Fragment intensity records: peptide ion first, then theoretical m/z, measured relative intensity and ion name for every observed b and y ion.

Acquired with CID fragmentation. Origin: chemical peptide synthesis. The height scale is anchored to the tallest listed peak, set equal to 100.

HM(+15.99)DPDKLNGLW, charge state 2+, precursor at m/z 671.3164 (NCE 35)
1. 205.097;7.6 "y1"
2. 285.102;35.4 "b2"
3. 318.181;26.6 "y2"
4. 370.655;5.1 "b6^2"
5. 375.203;1.3 "y3"
6. 400.129;73.4 "b3"
7. 427.197;5.1 "b7^2"
8. 471.756;1.3 "y8^2"
9. 484.219;11.4 "b8^2"
10. 489.246;3.8 "y4"
11. 497.181;3.8 "b4"
12. 512.729;13.9 "b9^2"
13. 529.269;22.8 "y9^2"
14. 569.271;100.0 "b10^2"
15. 602.330;11.4 "y5"
16. 612.208;32.9 "b5"
17. 730.425;13.9 "y6"
18. 740.303;17.7 "b6"
19. 845.452;1.3 "y7"
20. 853.387;13.9 "b7"
21. 942.504;86.1 "y8"
22. 967.430;12.7 "b8"
23. 1024.452;11.4 "b9"
24. 1057.531;32.9 "y9"
25. 1137.536;10.1 "b10"
26. 1204.567;15.2 "y10"

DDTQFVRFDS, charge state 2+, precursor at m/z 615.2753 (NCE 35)
1. 221.077;5.9 "y2"
2. 231.061;4.7 "b2"
3. 332.109;8.2 "b3"
4. 368.145;11.8 "y3"
5. 431.706;4.7 "b7^2"
6. 449.725;2.4 "y7^2"
7. 460.167;10.6 "b4"
8. 500.248;18.8 "y8^2"
9. 505.241;2.4 "b8^2"
10. 524.246;100.0 "y4"
11. 557.762;3.5 "y9^2"
12. 562.754;98.8 "b9^2"
13. 607.236;55.3 "b5"
14. 623.315;30.6 "y5"
15. 706.304;69.4 "b6"
16. 770.383;41.2 "y6"
17. 862.405;43.5 "b7"
18. 898.442;10.6 "y7"
19. 999.489;2.4 "y8"
20. 1009.474;17.7 "b8"
21. 1124.501;4.7 "b9"

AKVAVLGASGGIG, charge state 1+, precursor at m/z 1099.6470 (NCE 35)
1. 469.313;1.0 "b5"
2. 582.397;9.0 "b6"
3. 631.341;5.0 "y8"
4. 639.419;5.0 "b7"
5. 710.456;16.0 "b8"
6. 730.409;2.0 "y9"
7. 797.488;15.0 "b9"
8. 854.509;9.0 "b10"
9. 911.531;17.0 "b11"
10. 1024.615;100.0 "b12"

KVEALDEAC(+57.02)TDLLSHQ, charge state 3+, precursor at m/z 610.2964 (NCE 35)
1. 284.135;6.4 "y2"
2. 357.213;1.1 "b3"
3. 371.167;22.3 "y3"
4. 407.209;3.2 "y7^2"
5. 428.250;5.3 "b4"
6. 484.251;18.1 "y4"
7. 487.224;8.5 "y8^2"
8. 508.740;7.4 "b9^2"
9. 522.743;3.2 "y9^2"
10. 541.334;7.4 "b5"
11. 559.263;5.3 "b10^2"
12. 587.264;4.3 "y10^2"
13. 597.336;8.5 "y5"
14. 616.777;2.1 "b11^2"
15. 644.777;4.3 "y11^2"
16. 656.361;4.3 "b6"
17. 673.319;16.0 "b12^2"
18. 701.319;2.1 "y12^2"
19. 712.362;9.6 "y6"
20. 729.861;18.1 "b13^2"
21. 736.838;2.1 "y13^2"
22. 773.377;18.1 "b14^2"
23. 785.404;11.7 "b7"
24. 801.359;2.1 "y14^2"
25. 813.410;9.6 "y7"
26. 841.906;100.0 "b15^2"
27. 850.893;4.3 "y15^2"
28. 856.441;6.4 "b8"
29. 973.441;4.3 "y8"
30. 1016.472;2.1 "b9"
31. 1232.546;1.1 "b11"

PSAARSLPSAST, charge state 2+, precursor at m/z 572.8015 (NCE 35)
1. 185.092;2.0 "b2"
2. 207.098;4.0 "y2"
3. 256.129;4.0 "b3"
4. 342.195;1.0 "b7^2"
5. 390.722;5.0 "b8^2"
6. 434.238;10.0 "b9^2"
7. 445.241;1.0 "y9^2"
8. 462.219;57.0 "y5"
9. 469.756;25.0 "b10^2"
10. 480.759;2.0 "y10^2"
11. 483.267;9.0 "b5"
12. 513.272;40.0 "b11^2"
13. 524.275;2.0 "y11^2"
14. 662.336;1.0 "y7"
15. 683.383;100.0 "b7"
16. 780.436;5.0 "b8"
17. 818.437;3.0 "y8"
18. 867.468;7.0 "b9"
19. 889.474;3.0 "y9"
20. 938.505;36.0 "b10"
21. 960.511;7.0 "y10"
22. 1025.537;4.0 "b11"
23. 1047.543;3.0 "y11"

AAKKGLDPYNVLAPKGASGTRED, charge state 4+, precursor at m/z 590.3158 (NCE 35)
1. 260.622;3.0 "y4^2"
2. 271.176;2.0 "b3"
3. 342.706;34.0 "b7^2"
4. 391.232;1.0 "b8^2"
5. 396.678;1.0 "y8^2"
6. 399.271;1.0 "b4"
7. 424.243;1.0 "b12^3"
8. 460.725;8.0 "y9^2"
9. 472.248;1.0 "y14^3"
10. 472.764;37.0 "b9^2"
11. 509.252;49.0 "y10^2"
12. 520.236;2.0 "y4"
13. 526.602;2.0 "y15^3"
14. 529.785;15.0 "b10^2"
15. 541.979;11.0 "b16^3"
16. 544.770;35.0 "y11^2"
17. 558.953;76.0 "y16^3"
18. 565.658;12.0 "b17^3"
19. 569.377;6.0 "b6"
20. 577.258;7.0 "y5"
21. 579.319;21.0 "b11^2"
22. 601.312;100.0 "y12^2"
23. 613.676;4.0 "b19^3"
24. 635.861;13.0 "b12^2"
25. 650.846;31.0 "y13^2"
26. 653.997;1.0 "y19^3"
27. 664.290;10.0 "y6"
28. 671.380;15.0 "b13^2"
29. 684.404;40.0 "b7"
30. 696.695;7.0 "y20^3"
31. 699.392;6.0 "b21^3"
32. 707.868;100.0 "y14^2"
33. 719.906;2.0 "b14^2"
34. 735.327;4.0 "y7"
35. 739.394;9.0 "y21^3"
36. 742.406;3.0 "b22^3"
37. 763.073;3.0 "y22^3"
38. 781.457;2.0 "b8"
39. 783.954;4.0 "b15^2"
40. 789.400;12.0 "y15^2"
41. 792.348;25.0 "y8"
42. 837.926;74.0 "y16^2"
43. 847.983;2.0 "b17^2"
44. 895.439;2.0 "y17^2"
45. 920.443;2.0 "y9"
46. 944.520;5.0 "b9"
47. 1017.496;8.0 "y10"
48. 1058.563;1.0 "b10"
49. 1088.533;1.0 "y11"

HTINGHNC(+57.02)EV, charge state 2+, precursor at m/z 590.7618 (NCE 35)
1. 239.114;11.1 "b2"
2. 352.198;2.5 "b3"
3. 387.686;3.7 "b7^2"
4. 407.159;7.4 "y3"
5. 466.241;3.7 "b4"
6. 467.701;23.5 "b8^2"
7. 521.202;8.6 "y4"
8. 522.232;3.7 "y9^2"
9. 523.262;54.3 "b5"
10. 532.222;100.0 "b9^2"
11. 658.261;3.7 "y5"
12. 660.321;13.6 "b6"
13. 715.283;4.9 "y6"
14. 774.364;8.6 "b7"
15. 829.326;8.6 "y7"
16. 934.395;3.7 "b8"
17. 942.410;16.1 "y8"
18. 1043.458;9.9 "y9"

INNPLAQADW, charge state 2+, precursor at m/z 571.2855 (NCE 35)
1. 205.097;37.8 "y1"
2. 228.134;4.1 "b2"
3. 320.124;18.9 "y2"
4. 342.177;9.5 "b3"
5. 391.161;32.4 "y3"
6. 439.230;4.1 "b4"
7. 519.220;62.2 "y4"
8. 552.314;100.0 "b5"
9. 590.257;63.5 "y5"
10. 623.351;66.2 "b6"
11. 703.341;5.4 "y6"
12. 751.410;55.4 "b7"
13. 800.394;24.3 "y7"
14. 822.447;24.3 "b8"
15. 914.437;2.7 "y8"
16. 937.474;33.8 "b9"

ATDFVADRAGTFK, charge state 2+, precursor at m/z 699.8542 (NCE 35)
1. 288.119;10.0 "b3"
2. 294.181;6.0 "y2"
3. 395.229;5.0 "y3"
4. 397.711;1.0 "y7^2"
5. 433.230;6.0 "y8^2"
6. 435.187;10.0 "b4"
7. 452.250;6.0 "y4"
8. 474.233;2.0 "b9^2"
9. 482.764;6.0 "y9^2"
10. 523.287;8.0 "y5"
11. 534.256;11.0 "b5"
12. 553.267;4.0 "b11^2"
13. 556.298;100.0 "y10^2"
14. 605.293;8.0 "b6"
15. 613.812;40.0 "y11^2"
16. 626.801;9.0 "b12^2"
17. 664.336;18.0 "y12^2"
18. 679.389;51.0 "y6"
19. 720.320;8.0 "b7"
20. 794.416;22.0 "y7"
21. 865.453;80.0 "y8"
22. 876.421;12.0 "b8"
23. 947.458;15.0 "b9"
24. 964.521;32.0 "y9"
25. 1004.480;7.0 "b10"
26. 1105.527;19.0 "b11"
27. 1111.589;6.0 "y10"
28. 1226.616;8.0 "y11"
29. 1252.596;23.0 "b12"

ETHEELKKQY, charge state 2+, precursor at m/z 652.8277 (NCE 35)
1. 231.098;3.0 "b2"
2. 310.140;14.0 "y2"
3. 313.624;1.0 "b5^2"
4. 368.156;9.0 "b3"
5. 434.214;2.0 "b7^2"
6. 438.235;29.0 "y3"
7. 469.253;3.0 "y7^2"
8. 497.199;23.0 "b4"
9. 498.261;23.0 "b8^2"
10. 537.783;97.0 "y8^2"
11. 562.291;100.0 "b9^2"
12. 566.330;25.0 "y4"
13. 588.306;35.0 "y9^2"
14. 626.242;38.0 "b5"
15. 679.414;15.0 "y5"
16. 739.326;20.0 "b6"
17. 808.456;15.0 "y6"
18. 867.421;6.0 "b7"
19. 937.499;12.0 "y7"
20. 995.516;24.0 "b8"
21. 1074.558;3.0 "y8"